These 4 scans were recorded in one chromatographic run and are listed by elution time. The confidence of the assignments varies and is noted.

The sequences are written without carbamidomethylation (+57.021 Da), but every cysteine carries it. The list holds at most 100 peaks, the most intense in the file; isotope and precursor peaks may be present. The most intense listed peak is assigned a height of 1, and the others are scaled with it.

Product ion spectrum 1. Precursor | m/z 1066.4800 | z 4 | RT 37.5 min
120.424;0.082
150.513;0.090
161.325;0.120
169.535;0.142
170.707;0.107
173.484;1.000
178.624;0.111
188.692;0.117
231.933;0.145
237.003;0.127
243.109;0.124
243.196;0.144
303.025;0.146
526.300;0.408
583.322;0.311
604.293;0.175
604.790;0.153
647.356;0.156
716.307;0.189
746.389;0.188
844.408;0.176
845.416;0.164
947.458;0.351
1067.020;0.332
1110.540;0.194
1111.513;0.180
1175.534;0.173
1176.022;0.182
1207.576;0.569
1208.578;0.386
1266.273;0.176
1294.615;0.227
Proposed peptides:
- [-17.0265]-QPHGGQQKPSYGSGYQSHQGQQQSYNQSPYSNYGPPQGK, weak, 60%
Precursor neutral mass: 4261.891 Da
Fragment annotation: 526.30 [y(5)], 583.32 [y(6)], 746.39 [y(7)], 947.46 [y(9)], 1110.54 [y(10)], 1207.58 [y(11)], 604.29 [y(11)++], 1294.62 [y(12)], 716.31 [b(7)], 844.41 [b(8)], 243.11 [internal NQ], 604.79 [y(11)++ isotope], 845.42 [b(8) isotope], 1208.58 [y(11) isotope]

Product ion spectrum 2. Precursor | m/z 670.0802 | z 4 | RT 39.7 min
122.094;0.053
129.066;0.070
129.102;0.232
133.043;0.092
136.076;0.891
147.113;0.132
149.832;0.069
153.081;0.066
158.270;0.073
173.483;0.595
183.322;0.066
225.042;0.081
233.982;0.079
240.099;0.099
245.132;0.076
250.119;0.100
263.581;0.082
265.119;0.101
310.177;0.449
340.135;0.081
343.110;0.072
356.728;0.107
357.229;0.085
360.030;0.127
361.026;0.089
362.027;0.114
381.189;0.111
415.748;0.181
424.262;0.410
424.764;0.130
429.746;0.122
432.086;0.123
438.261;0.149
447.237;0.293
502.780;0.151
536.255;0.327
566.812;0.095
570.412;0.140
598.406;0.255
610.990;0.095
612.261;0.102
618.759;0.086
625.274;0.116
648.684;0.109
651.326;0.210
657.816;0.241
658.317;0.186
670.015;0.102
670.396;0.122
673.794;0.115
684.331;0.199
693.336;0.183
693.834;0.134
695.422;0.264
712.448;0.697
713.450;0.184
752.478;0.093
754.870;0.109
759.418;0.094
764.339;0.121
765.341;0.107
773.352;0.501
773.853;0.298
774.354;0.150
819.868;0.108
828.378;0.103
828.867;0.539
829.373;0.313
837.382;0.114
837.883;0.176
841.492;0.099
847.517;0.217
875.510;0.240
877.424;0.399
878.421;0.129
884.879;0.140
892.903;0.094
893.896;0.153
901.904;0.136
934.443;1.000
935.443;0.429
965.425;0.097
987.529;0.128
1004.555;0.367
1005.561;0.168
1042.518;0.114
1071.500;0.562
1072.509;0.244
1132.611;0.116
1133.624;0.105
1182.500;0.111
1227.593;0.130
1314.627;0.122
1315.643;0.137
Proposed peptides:
- KRLTVNYEQCASGVHGPEGFHYK, very strong, 99%
Modifications: only the fixed ones
Chemical formula: C118H177N35O35S
Theoretical neutral mass: 2676.2867 Da
Precursor neutral mass: 2676.292 Da
Order not shown by the fragments: K1-V5, G13-V14, P17-E18, G19-F20
Fragment annotation: 147.11 [y(1)], 310.18 [y(2)], 447.24 [y(3)], 651.33 [y(5)], 877.42 [y(7)], 934.44 [y(8)], 1071.50 [y(9)], 536.26 [y(9)++], 1227.59 [y(11)], 1314.63 [y(12)], 657.82 [y(12)++], 693.34 [y(13)++], 773.35 [y(14)++], 837.38 [y(15)++], 901.90 [y(16)++], 598.41 [b(5)], 712.45 [b(6)], 356.73 [b(6)++], 875.51 [b(7)], 438.26 [b(7)++], 1004.56 [b(8)], 502.78 [b(8)++], 1132.61 [b(9)], 566.81 [b(9)++], 129.10 [y(1)-H2O], 684.33 [y(13)-H2O++], 764.34 [y(14)-H2O++], 828.38 [y(15)-H2O++], 828.87 [y(15)-NH3++], 892.90 [y(16)-H2O++], 695.42 [b(6)-NH3], 429.75 [b(7)-NH3++], 987.53 [b(8)-NH3], 570.41 [a(5)], 847.52 [a(7)], 381.19 [internal SGVH], 133.04 [imm. C(cam)], 136.08 [imm. Y], 357.23 [b(6)++ isotope], 658.32 [y(12)++ isotope], 693.83 [y(13)++ isotope], 713.45 [b(6) isotope], 773.85 [y(14)++ isotope], 774.35 [y(14)++ 2nd isotope], 829.37 [y(15)-NH3++ isotope], 837.88 [y(15)++ isotope], 878.42 [y(7) isotope], 935.44 [y(8) isotope], 1005.56 [b(8) isotope], 1072.51 [y(9) isotope], 1133.62 [b(9) isotope]

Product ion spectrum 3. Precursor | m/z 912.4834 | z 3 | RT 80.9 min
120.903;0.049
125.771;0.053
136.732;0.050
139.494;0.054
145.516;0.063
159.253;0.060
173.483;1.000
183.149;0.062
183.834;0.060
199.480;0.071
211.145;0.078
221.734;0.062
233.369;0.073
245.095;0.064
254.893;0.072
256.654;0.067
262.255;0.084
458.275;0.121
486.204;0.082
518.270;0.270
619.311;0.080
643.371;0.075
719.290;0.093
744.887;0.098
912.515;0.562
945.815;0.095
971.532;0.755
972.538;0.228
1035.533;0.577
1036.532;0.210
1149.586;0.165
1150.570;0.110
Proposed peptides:
- NLGDQWHKGIPIEVIPM[+15.9949]AYVPVSR, weak, 60%
Precursor neutral mass: 2734.428 Da
Fragment annotation: 458.28 [y(4)], 1035.53 [y(9)], 518.27 [y(9)++], 1149.59 [b(10)], 744.89 [b(13)++], 971.53 [y(9)-CH4SO], 972.54 [y(9)-CH4SO isotope], 1036.53 [y(9) isotope]

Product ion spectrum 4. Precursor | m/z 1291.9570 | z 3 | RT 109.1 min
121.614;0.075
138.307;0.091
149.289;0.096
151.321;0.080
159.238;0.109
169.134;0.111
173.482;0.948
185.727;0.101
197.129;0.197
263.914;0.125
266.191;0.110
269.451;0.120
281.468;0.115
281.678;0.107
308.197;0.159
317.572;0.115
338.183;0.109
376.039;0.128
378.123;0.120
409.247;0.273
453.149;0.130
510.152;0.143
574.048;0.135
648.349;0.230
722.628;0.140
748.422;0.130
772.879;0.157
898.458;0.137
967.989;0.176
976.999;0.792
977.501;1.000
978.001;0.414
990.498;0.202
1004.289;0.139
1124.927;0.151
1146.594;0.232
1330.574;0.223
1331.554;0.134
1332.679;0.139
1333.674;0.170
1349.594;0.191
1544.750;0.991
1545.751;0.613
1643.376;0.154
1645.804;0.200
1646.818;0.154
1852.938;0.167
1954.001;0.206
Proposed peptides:
- SNGLGPVM[+15.9949]SGNTAYPVISCPPLTPDWGVQDVWSSLR, weak, 60%
Precursor neutral mass: 3872.849 Da
Fragment annotation: 648.35 [y(5)], 990.50 [y(8)], 1146.59 [y(10)], 1332.68 [y(11)], 1544.75 [y(13)], 772.88 [y(13)++], 1645.80 [y(14)], 977.00 [y(17)++], 967.99 [y(17)-H2O++], 308.20 [internal PPL], 409.25 [internal PPLT], 977.50 [y(17)++ isotope], 978.00 [y(17)++ 2nd isotope], 1333.67 [y(11) isotope], 1545.75 [y(13) isotope], 1646.82 [y(14) isotope]

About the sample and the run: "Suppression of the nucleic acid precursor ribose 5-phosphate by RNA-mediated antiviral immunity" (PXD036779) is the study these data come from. Sample source (organism): Homo sapiens. The study asks how the antiviral kinase PKR changes host glucose metabolism, and proposes that it phosphorylates and inhibits ribose 5-phosphate isomerase A (RPIA). In this proteomics part, split-Venus-tagged RPIA was co-expressed in PKR-suppressed HEK293 cells with either wild-type PKR or kinase-dead PKR (K296R). Complexes were captured by GFP-Trap to map phosphorylated residues. GFP-Trap capture from RIPA lysates; TCEP/CAA reduction-alkylation, trypsin digestion; nanoLC on Acclaim PepMap C18 (50 cm), 98 min gradient; Orbitrap Fusion Tribrid, DDA; Byonic search for phosphosites. Sample details: strain: HEK293 (PKR suppressed); material: cells; time: 48 h after transfection; extract: GFP-Trap pull-down, tryptic digest. The peptides result from digestion with trypsin. Instrument: Orbitrap Fusion.